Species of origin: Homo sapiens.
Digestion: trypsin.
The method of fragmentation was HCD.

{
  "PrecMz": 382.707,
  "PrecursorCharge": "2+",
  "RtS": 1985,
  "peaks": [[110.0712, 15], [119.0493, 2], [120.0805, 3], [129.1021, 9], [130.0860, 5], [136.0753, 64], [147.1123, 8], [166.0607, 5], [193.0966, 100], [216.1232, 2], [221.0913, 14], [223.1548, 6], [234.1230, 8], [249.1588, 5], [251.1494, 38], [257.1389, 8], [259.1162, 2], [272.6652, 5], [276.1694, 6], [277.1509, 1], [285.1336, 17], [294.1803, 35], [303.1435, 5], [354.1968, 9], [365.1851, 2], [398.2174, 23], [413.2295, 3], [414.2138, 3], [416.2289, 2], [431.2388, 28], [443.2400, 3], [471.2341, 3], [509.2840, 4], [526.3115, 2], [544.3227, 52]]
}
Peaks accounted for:
| m/z | ion |
|---|---|
| 147.1123 | y1 |
| 294.1803 | y2 |
| 431.2388 | y3 |
| 544.3227 | y4 |
| 272.6652 | y4++ |
| 354.1968 | y5++ |
| 221.0913 | b2 |
| 471.2341 | b4 |
| 129.1021 | y1-H2O |
| 130.0860 | y1-NH3 |
| 276.1694 | y2-H2O |
| 277.1509 | y2-NH3 |
| 413.2295 | y3-H2O |
| 414.2138 | y3-NH3 |
| 526.3115 | y4-H2O |
| 193.0966 | a2 |
| 443.2400 | a4 |
| 223.1548 | internal LH-CO |
| 251.1494 | internal LH |
| 257.1389 | internal HF-CO |
| 285.1336 | internal HF |
| 398.2174 | internal LHF |
| 110.0712 | immonium H |
| 120.0805 | immonium F |
| 136.0753 | immonium Y |
Proposed sequence: GYLHFK
Chance of being right: 99%
Lower-ranked matches: none in contention
Intensity explained: 93% | Taxon: Homo sapiens | Order not shown by the fragments: none